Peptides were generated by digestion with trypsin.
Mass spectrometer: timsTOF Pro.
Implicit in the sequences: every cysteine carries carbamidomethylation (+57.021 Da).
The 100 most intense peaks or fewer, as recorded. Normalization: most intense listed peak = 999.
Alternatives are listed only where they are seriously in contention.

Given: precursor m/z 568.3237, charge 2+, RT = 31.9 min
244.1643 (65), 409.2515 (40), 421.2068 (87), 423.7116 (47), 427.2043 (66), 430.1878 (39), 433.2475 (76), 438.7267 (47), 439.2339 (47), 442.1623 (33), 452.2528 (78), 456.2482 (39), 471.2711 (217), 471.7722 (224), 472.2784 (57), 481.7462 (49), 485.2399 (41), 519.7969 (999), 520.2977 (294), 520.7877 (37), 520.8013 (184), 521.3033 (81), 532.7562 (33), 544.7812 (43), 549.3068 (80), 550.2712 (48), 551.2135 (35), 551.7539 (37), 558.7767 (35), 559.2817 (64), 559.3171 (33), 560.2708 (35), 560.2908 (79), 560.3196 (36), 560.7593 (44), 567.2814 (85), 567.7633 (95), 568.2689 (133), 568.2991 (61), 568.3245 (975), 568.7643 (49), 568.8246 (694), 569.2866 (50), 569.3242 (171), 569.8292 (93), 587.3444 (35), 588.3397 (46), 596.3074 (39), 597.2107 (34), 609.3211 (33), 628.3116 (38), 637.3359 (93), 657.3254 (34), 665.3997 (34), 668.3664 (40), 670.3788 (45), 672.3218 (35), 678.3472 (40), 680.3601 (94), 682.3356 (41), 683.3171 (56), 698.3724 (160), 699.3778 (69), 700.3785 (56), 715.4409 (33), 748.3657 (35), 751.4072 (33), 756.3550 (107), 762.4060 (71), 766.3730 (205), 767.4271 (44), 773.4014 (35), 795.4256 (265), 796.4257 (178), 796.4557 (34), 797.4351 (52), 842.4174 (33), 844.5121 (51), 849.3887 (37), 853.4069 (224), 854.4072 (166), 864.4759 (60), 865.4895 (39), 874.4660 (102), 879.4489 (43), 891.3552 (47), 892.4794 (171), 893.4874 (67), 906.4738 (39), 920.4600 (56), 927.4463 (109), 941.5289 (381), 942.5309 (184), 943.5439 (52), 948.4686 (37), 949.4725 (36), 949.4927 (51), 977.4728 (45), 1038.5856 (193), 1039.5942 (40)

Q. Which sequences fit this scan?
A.
* PPPEKETLPK - firm

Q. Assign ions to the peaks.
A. 244.16 (y(2)) | 421.21 (b(4)) | 452.25 (internal PPEK) | 471.27 (y(8)^2) | 471.77 (y(8)^2 13C) | 472.28 (internal KETL) | 519.80 (y(9)^2) | 520.30 (y(9)^2 13C) | 520.80 (y(9)^2 13C2) | 521.30 (y(9)^2 13C3) | 549.31 (b(5)) | 559.32 (prec-H2O^2) | 568.32 (prec^2) | 568.82 (prec^2 13C) | 569.32 (prec^2 13C2) | 569.83 (prec^2 13C3) | 587.34 (y(5)) | 678.35 (b(6)) | 698.37 (internal PEKETL) | 699.38 (internal PEKETL 13C) | 700.38 (internal PEKETL 13C2) | 715.44 (y(6)) | 874.47 (b(8)-H2O) | 892.48 (b(8)) | 893.49 (b(8) 13C) | 941.53 (y(8)) | 942.53 (y(8) 13C) | 1038.59 (y(9)) | 1039.59 (y(9) 13C)

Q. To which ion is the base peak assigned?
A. The ion y(9)^2 accounts for m/z 519.7969: the last 9 residues (PPEKETLPK), charge 2+.

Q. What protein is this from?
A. Calcium-transporting ATPase (VCS650_LOCUS3730, A0A813SHD8, Adineta steineri), residues 531 to 540; number of other genes with the same peptide: 11.